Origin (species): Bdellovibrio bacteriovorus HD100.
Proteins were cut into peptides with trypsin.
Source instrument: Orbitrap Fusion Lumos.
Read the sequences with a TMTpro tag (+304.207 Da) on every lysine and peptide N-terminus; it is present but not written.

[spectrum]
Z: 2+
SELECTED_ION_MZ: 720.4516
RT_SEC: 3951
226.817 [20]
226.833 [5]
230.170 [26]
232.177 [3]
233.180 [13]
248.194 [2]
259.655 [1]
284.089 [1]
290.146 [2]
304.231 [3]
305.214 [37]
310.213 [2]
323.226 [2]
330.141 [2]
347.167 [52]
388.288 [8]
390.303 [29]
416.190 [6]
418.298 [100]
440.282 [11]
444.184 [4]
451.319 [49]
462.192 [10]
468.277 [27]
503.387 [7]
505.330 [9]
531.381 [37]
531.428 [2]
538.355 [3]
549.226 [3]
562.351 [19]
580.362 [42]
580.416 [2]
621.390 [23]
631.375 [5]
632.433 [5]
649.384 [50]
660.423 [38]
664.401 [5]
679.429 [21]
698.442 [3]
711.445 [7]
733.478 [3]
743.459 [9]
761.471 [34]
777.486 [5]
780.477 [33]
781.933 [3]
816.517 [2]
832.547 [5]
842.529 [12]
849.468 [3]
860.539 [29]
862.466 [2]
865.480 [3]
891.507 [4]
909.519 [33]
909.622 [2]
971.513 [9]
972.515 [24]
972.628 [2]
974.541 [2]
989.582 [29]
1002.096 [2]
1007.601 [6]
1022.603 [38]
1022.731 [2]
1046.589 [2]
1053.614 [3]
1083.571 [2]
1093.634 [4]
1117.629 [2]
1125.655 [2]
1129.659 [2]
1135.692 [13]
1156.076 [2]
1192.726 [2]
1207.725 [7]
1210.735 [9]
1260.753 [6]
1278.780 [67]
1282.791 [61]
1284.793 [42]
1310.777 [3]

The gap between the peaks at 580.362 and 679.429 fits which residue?
The difference is 99.067, which corresponds to valine (V), residue mass 99.068.

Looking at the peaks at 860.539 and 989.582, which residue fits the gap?
Difference 129.043, in line with glutamate (E) (residue mass 129.043).

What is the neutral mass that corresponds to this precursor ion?
1438.889 Da, obtained as 2 × (m/z − 1.00728).

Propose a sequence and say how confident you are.
* LIETVEK (prob. 95%)

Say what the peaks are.
418.30 [b1+]; 451.32 [y1+]; 580.36 [y2+]; 660.42 [b3+]; 1022.60 [y6+]; 305.21 [whole tag]; 531.38 [b2+]; 761.47 [b4+]; 780.48 [y4+]; 909.52 [y5+]; 390.30 [a1+]; 989.58 [b6+]; 860.54 [b5+]; 679.43 [y3+]; 562.35 [y2-H2O+]; 842.53 [b5-H2O+]; 743.46 [b4-H2O+]; 711.45 [p-H2O++]; 503.39 [a2+]; 632.43 [a3+]; 832.55 [a5+]; 891.51 [y5-H2O+]; 733.48 [a4+]